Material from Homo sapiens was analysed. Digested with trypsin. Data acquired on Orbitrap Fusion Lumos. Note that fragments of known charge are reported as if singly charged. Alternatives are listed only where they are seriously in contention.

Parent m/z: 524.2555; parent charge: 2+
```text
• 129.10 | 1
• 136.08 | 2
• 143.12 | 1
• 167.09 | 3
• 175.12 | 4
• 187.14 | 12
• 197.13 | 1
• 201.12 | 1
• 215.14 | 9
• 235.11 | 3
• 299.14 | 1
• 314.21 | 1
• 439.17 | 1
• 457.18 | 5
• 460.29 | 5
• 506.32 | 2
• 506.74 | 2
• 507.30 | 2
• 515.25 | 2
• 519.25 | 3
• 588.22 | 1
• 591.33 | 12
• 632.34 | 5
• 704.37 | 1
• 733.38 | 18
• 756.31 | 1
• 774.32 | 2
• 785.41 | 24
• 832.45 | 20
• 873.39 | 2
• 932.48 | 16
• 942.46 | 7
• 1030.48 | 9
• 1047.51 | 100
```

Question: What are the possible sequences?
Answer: DFH[+57.0215]MSVVR [90%]

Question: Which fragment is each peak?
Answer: {"y1 +R": 175.12, "y4 +SVV": 460.29, "y5 +M": 591.33, "y6 +H[+57.0215]": 785.41, "y7 +F": 932.48, "b3 +DFH[+57.0215]": 457.18, "b4 +M": 588.22, "b6 +SV": 774.32, "b7 +V": 873.39, "b3-H2O": 439.17, "b6-H2O": 756.31, "a2": 235.11, "precursor-H2O^2+": 515.25, "precursor": 1047.51}

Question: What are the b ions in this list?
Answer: b3, b4, b6 and b7.